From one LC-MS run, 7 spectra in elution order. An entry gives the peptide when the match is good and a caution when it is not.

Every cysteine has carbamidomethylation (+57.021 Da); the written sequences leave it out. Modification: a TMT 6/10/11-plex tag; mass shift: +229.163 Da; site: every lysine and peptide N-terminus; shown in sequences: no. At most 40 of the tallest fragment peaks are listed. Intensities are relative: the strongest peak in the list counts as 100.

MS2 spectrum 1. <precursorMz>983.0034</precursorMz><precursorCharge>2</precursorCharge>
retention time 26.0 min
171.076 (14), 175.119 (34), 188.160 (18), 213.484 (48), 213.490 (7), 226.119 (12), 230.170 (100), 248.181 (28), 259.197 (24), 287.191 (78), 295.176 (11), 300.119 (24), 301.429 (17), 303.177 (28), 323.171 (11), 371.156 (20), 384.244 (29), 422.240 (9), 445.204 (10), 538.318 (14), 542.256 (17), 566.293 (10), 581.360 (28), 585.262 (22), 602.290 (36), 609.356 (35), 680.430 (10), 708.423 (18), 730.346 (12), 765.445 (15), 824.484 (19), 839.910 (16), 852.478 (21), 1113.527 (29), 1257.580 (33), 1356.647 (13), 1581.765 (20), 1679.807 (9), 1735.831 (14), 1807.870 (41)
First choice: GPPGAVGSP[+15.9949]GVNGAP[+15.9949]GEAGR
Estimated confidence: 70%
Next best: something else, probability 30%
Annotation: 171.076 is internal P[+15.9949]G, 175.119 is y1, 226.119 is internal PGA, 230.170 is whole tag, 259.197 is a1, 287.191 is b1, 300.119 is internal P[+15.9949]GE, 303.177 is y3, 323.171 is internal PPGA, 371.156 is internal AP[+15.9949]GE, 384.244 is b2, 422.240 is internal PPGAV, 538.318 is b4, 581.360 is a5, 585.262 is y6-NH3, 602.290 is y6, 609.356 is b5, 680.430 is a6, 708.423 is b6, 730.346 is y8, 765.445 is b7, 824.484 is a8, 839.910 is y19++, 852.478 is b8, 1113.527 is y12, 1257.580 is y14, 1356.647 is y15, 1581.765 is y18

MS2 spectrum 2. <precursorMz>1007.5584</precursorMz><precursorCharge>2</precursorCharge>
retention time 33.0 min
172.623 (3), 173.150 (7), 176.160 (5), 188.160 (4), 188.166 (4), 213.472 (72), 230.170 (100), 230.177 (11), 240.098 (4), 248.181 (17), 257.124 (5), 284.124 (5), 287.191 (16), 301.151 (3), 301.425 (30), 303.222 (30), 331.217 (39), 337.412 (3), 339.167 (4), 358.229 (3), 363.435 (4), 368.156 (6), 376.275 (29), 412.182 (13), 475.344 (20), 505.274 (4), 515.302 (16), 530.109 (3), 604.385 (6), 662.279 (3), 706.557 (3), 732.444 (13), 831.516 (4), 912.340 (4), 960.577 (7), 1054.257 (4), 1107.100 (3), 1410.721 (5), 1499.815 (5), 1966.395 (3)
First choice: TPSPGEQQQVQEVK picked at isotope +1
Estimated confidence: 95%
Next best: none in contention
Annotation: 230.170 is whole tag, 284.124 is internal PGE, 303.222 is a1, 331.217 is b1, 339.167 is internal PSPG, 376.275 is y1, 412.182 is internal PGEQ, 475.344 is y2, 515.302 is b3, 604.385 is y3, 732.444 is y4, 831.516 is y5

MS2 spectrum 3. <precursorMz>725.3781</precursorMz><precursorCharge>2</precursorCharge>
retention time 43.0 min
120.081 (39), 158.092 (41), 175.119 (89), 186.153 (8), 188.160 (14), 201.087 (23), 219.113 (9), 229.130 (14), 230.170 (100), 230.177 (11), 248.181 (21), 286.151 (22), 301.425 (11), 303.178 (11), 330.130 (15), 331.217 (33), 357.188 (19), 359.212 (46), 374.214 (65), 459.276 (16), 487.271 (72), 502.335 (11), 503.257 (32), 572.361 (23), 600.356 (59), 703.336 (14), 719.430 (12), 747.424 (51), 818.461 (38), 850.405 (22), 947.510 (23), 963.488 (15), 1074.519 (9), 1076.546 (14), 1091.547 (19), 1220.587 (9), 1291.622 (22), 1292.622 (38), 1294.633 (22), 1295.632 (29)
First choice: EQLFAEEAGAR
Estimated confidence: 99%
Next best: none in contention
Annotation: 120.081 is F immonium, 158.092 is y1-NH3, 175.119 is y1, 201.087 is internal AE, 219.113 is internal FA, 229.130 is y2-NH3, 230.170 is whole tag, 286.151 is y3-NH3, 303.178 is y3, 330.130 is internal AEE, 331.217 is a1, 357.188 is y4-NH3, 359.212 is b1, 374.214 is y4, 459.276 is a2, 487.271 is b2, 503.257 is y5, 572.361 is a3, 600.356 is b3, 703.336 is y7, 719.430 is a4, 747.424 is b4, 818.461 is b5, 850.405 is y8, 947.510 is b6, 963.488 is y9, 1074.519 is y10-NH3, 1076.546 is b7, 1091.547 is y10

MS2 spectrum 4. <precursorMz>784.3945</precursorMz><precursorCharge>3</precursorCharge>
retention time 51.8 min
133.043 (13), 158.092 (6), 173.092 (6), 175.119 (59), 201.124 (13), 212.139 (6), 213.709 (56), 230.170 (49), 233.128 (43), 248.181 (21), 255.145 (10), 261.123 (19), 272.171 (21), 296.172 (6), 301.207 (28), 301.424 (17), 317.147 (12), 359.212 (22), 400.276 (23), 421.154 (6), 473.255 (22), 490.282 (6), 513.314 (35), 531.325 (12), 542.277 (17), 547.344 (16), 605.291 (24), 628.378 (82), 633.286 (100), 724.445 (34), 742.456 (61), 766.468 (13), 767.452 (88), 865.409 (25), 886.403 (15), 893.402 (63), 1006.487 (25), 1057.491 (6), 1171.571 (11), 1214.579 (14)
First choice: ENCPYIITAGVAEQERDR picked at isotope +1
Estimated confidence: 90%
Next best: none in contention
Annotation: 133.043 is C(cam) immonium, 158.092 is y1-NH3, 175.119 is y1, 230.170 is whole tag, 359.212 is b1, 421.154 is internal CPY, 473.255 is b2, 605.291 is a3, 633.286 is b3, 865.409 is a5, 886.403 is y7-NH3, 893.402 is b5, 1006.487 is b6, 1214.579 is y11-NH3

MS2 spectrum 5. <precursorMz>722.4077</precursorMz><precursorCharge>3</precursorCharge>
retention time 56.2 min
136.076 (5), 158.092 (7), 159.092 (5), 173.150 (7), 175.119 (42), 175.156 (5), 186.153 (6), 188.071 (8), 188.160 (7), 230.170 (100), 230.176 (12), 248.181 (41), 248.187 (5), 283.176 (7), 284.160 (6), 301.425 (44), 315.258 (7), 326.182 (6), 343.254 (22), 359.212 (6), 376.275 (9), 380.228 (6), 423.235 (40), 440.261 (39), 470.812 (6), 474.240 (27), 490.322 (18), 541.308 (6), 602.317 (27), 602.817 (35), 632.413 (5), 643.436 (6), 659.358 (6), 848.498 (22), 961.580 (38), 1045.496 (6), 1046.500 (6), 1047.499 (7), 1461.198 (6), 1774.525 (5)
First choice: EDAGKEDLPPLTPPAR picked at isotope +1
Estimated confidence: 90%
Next best: none in contention
Annotation: 158.092 is y1-NH3, 175.119 is y1, 230.170 is whole tag, 326.182 is y3-NH3, 359.212 is b1, 423.235 is y4-NH3, 440.261 is y4, 474.240 is b2, 541.308 is y5, 602.317 is b7++, 602.817 is b7++ isotope, 659.358 is internal GKED, 848.498 is y8, 961.580 is y9

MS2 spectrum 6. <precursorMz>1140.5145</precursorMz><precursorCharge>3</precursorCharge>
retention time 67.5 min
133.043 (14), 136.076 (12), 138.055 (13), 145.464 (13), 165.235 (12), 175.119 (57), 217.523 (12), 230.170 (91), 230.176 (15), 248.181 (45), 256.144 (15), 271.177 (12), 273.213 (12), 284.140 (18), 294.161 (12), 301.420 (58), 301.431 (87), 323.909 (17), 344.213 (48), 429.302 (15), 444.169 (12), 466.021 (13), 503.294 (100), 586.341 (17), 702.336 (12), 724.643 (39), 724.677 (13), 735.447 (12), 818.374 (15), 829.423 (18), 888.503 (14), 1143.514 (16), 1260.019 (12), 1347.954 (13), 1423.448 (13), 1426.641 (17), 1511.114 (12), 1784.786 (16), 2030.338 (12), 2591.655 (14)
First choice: NLEENYCRNPDGETAPWCYTTDSQLR picked at isotope +1
Estimated confidence: 50%
Next best: NLEENYCRN[+0.9840]PDGETAPWCYTTDSQLR, probability 40%
Annotation for the first candidate: 133.043 is C(cam) immonium, 136.076 is Y immonium, 175.119 is y1, 230.170 is whole tag, 271.177 is y2-NH3, 344.213 is b1, 429.302 is a2, 444.169 is internal PWC, 503.294 is y4, 586.341 is b3, 702.336 is y6-NH3, 829.423 is b5, 1143.514 is y9, 1426.641 is y11, 1784.786 is y15

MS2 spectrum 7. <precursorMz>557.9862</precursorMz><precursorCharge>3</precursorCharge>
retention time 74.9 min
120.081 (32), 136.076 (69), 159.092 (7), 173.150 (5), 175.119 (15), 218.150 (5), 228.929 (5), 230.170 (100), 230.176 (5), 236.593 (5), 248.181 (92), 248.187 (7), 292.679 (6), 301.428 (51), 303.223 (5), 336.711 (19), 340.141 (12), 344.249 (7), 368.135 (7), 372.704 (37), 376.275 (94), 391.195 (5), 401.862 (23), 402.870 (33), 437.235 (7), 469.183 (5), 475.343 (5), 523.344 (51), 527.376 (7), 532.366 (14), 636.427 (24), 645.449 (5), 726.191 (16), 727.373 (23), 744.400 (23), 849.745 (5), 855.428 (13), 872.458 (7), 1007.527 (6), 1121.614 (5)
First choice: RGWDQYLFK picked at isotope +1
Estimated confidence: 99%
Next best: none in contention
Annotation: 120.081 is F immonium, 136.076 is Y immonium, 159.092 is W immonium, 230.170 is whole tag, 372.704 is b4++, 376.275 is y1, 523.344 is y2, 636.427 is y3, 727.373 is b4-NH3, 744.400 is b4, 855.428 is b5-NH3, 872.458 is b5

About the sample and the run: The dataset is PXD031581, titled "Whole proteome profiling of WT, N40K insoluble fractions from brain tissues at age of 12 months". This one is from Mus musculus. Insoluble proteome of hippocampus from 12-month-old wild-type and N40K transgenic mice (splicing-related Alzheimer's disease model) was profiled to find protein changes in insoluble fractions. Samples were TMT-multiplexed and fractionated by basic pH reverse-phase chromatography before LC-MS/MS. Sample conditions: run type: fraction series; material: hippocampus; time: 12 months of age; extract: RIPA-insoluble fraction (8 M urea, 2% SDS); tmt mix: wild type and N40K transgenic; fraction: 29. Protease: trypsin. Instrument: Q Exactive HF (fragmentation by HCD).